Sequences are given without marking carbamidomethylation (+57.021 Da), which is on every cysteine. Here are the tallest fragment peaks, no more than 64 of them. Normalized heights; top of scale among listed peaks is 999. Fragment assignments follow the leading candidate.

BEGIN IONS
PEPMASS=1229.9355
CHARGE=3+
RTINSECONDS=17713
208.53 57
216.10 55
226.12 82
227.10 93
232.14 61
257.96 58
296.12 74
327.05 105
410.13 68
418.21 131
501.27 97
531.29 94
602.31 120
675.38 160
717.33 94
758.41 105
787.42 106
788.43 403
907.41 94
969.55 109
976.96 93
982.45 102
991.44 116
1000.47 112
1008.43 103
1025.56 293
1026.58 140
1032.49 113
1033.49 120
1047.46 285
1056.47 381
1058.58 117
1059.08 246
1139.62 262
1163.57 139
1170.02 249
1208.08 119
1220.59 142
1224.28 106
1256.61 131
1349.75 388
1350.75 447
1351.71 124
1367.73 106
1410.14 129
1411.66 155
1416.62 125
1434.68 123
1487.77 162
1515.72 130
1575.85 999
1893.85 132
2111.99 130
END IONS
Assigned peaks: 216.10 [internal QS]; 227.10 [internal PE]; 232.14 [y2]; 418.21 [y4]; 531.29 [y5]; 675.38 [y13++]; 717.33 [b12++]; 758.41 [y7]; 788.43 [y15++]; 982.45 [b17-NH3++]; 1008.43 [b8]; 1025.56 [y10]; 1047.46 [b18-H2O++]; 1056.47 [b18++]; 1139.62 [y11]; 1349.75 [y13]; 1350.75 [y13 iso1]; 1416.62 [b12-NH3]; 1575.85 [y15]; 1893.85 [b16]
Best hit: MTEQHFPHPIQSFSPESMPEPLNGPINILGEGR with an M+1 precursor 90%
Modifications: none | Elemental formula: C163H248N44O50S2 | Intensity explained: 54% | Protein: Phosphoribosylformylglycinamidine synthase (PFAS, O15067) | Taxon: Homo sapiens | Neutral mass: 3686.785 Da (M+1 peak)

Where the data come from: Sample origin: Homo sapiens. Sample details: material: cell lysate tryptic digest; method: 1D RP UHPLC-MS/MS, 480 min gradient. Digest: trypsin. Fragmentation was done with HCD.